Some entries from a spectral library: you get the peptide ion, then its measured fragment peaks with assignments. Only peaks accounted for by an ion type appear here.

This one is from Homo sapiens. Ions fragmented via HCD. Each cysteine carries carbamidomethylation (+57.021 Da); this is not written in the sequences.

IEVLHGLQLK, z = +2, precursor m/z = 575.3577
* 110.072 -> 113 (imm. H)
* 129.103 -> 148 (y(1)-H2O)
* 130.087 -> 107 (y(1)-NH3)
* 147.114 -> 182 (y(1))
* 185.166 -> 76 (internal-VL-CO)
* 201.125 -> 35 (internal-EV-CO)
* 213.162 -> 19 (internal-VL)
* 215.141 -> 418 (a(2))
* 229.121 -> 41 (internal-EV)
* 242.152 -> 17 (internal-LQ)
* 242.188 -> 35 (y(2)-H2O)
* 243.136 -> 1000 (b(2))
* 251.152 -> 51 (internal-LH)
* 260.198 -> 130 (y(2))
* 299.173 -> 71 (internal-GLQ)
* 308.175 -> 39 (internal-LHG)
* 342.204 -> 443 (b(3))
* 348.216 -> 292 (y(6)++)
* 350.222 -> 48 (internal-VLH)
* 370.248 -> 45 (y(3)-H2O)
* 371.233 -> 39 (y(3)-NH3)
* 388.260 -> 63 (y(3))
* 404.757 -> 109 (y(7)++)
* 436.230 -> 84 (internal-HGLQ)
* 454.293 -> 264 (y(8)++)
* 479.268 -> 21 (internal-EVLH)
* 501.343 -> 58 (y(4))
* 509.810 -> 96 (y(9)-H2O++)
* 518.815 -> 191 (y(9)++)
* 558.365 -> 563 (y(5))
* 564.358 -> 102 (a(5))
* 566.354 -> 39 (p-H2O++)
* 592.351 -> 101 (b(5))
* 649.374 -> 84 (b(6))
* 678.403 -> 41 (y(6)-NH3)
* 695.424 -> 816 (y(6))
* 734.462 -> 19 (a(7))
* 762.457 -> 109 (b(7))
* 808.509 -> 427 (y(7))
* 890.516 -> 198 (b(8))
* 907.578 -> 394 (y(8))
* 1003.607 -> 74 (b(9))
* 1036.625 -> 134 (y(9))
Confidence: 0.99

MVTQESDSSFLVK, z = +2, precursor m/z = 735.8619
* 120.081 -> 36 (imm. F)
* 129.102 -> 165 (y(1)-H2O)
* 130.086 -> 77 (y(1)-NH3)
* 147.113 -> 170 (y(1))
* 173.129 -> 35 (internal-VT-CO)
* 201.123 -> 55 (internal-VT)
* 202.119 -> 35 (internal-TQ-CO)
* 203.121 -> 1000 (a(2))
* 212.103 -> 59 (internal-TQ-H2O)
* 230.113 -> 341 (internal-TQ)
* 231.116 -> 381 (b(2))
* 246.181 -> 157 (y(2))
* 258.109 -> 49 (internal-QE)
* 314.153 -> 37 (b(3)-H2O)
* 322.139 -> 36 (internal-SSF)
* 332.164 -> 117 (b(3))
* 348.192 -> 47 (internal-SFL)
* 359.157 -> 88 (internal-TQE)
* 359.265 -> 137 (y(3))
* 435.223 -> 37 (internal-SSFL)
* 437.165 -> 35 (internal-DSSF)
* 506.333 -> 132 (y(4))
* 561.276 -> 58 (y(10)-H2O++)
* 593.365 -> 46 (y(5))
* 680.398 -> 138 (y(6))
* 795.424 -> 106 (y(7))
* 882.456 -> 310 (y(8))
* 993.490 -> 66 (y(9)-H2O)
* 1011.499 -> 415 (y(9))
* 1122.535 -> 120 (y(10)-NH3)
* 1139.562 -> 78 (y(10))
* 1240.603 -> 209 (y(11))
Confidence: 0.99

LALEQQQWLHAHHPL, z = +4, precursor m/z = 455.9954
* 101.071 -> 217 (imm. Q)
* 110.072 -> 822 (imm. H)
* 157.134 -> 591 (a(2))
* 159.092 -> 120 (imm. W)
* 185.129 -> 560 (b(2))
* 215.139 -> 102 (internal-LE-CO)
* 229.155 -> 1000 (y(2))
* 243.134 -> 147 (internal-LE)
* 247.131 -> 65 (internal-HH-CO)
* 257.124 -> 38 (internal-QQ)
* 275.125 -> 148 (internal-HH)
* 298.212 -> 185 (b(3))
* 346.162 -> 36 (internal-HAH)
* 356.187 -> 101 (y(6)++)
* 366.214 -> 104 (y(3))
* 399.260 -> 76 (a(4))
* 409.243 -> 33 (b(4)-H2O)
* 412.730 -> 148 (y(7)++)
* 427.254 -> 160 (b(4))
* 483.222 -> 97 (internal-HAHH)
* 505.769 -> 247 (y(8)++)
* 555.314 -> 103 (b(5))
* 561.287 -> 105 (y(9)-NH3++)
* 561.787 -> 111 (y(9)-NH3++ isotope)
* 569.798 -> 83 (y(9)++)
* 574.309 -> 98 (y(5))
* 625.315 -> 162 (y(10)-NH3++)
* 689.345 -> 95 (y(11)-NH3++)
* 711.369 -> 156 (y(6))
* 762.377 -> 39 (y(12)++)
Confidence: 0.99

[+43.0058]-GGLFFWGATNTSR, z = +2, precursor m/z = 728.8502
* 120.080 -> 116 (imm. F)
* 158.056 -> 51 (b(2))
* 159.091 -> 101 (imm. W)
* 175.119 -> 115 (y(1))
* 243.144 -> 374 (a(3))
* 262.151 -> 46 (y(2))
* 267.148 -> 85 (internal-FF-CO)
* 271.139 -> 1000 (b(3))
* 295.143 -> 25 (internal-FF)
* 306.159 -> 27 (internal-FW-CO)
* 315.144 -> 19 (internal-WGA)
* 334.154 -> 25 (internal-FW)
* 345.188 -> 96 (y(3)-H2O)
* 363.198 -> 33 (y(3))
* 390.213 -> 20 (a(4))
* 418.207 -> 312 (b(4))
* 460.213 -> 27 (y(4)-NH3)
* 477.239 -> 57 (y(4))
* 560.275 -> 29 (y(5)-H2O)
* 565.273 -> 24 (b(5))
* 578.286 -> 75 (y(5))
* 649.324 -> 104 (y(6))
* 688.336 -> 62 (y(7)-H2O)
* 689.324 -> 44 (y(7)-NH3)
* 706.346 -> 665 (y(7))
* 874.413 -> 60 (y(8)-H2O)
* 875.402 -> 53 (y(8)-NH3)
* 892.424 -> 608 (y(8))
* 1021.484 -> 54 (y(9)-H2O)
* 1022.472 -> 34 (y(9)-NH3)
* 1039.491 -> 376 (y(9))
* 1168.541 -> 21 (y(10)-H2O)
* 1186.560 -> 190 (y(10))
Confidence: 0.99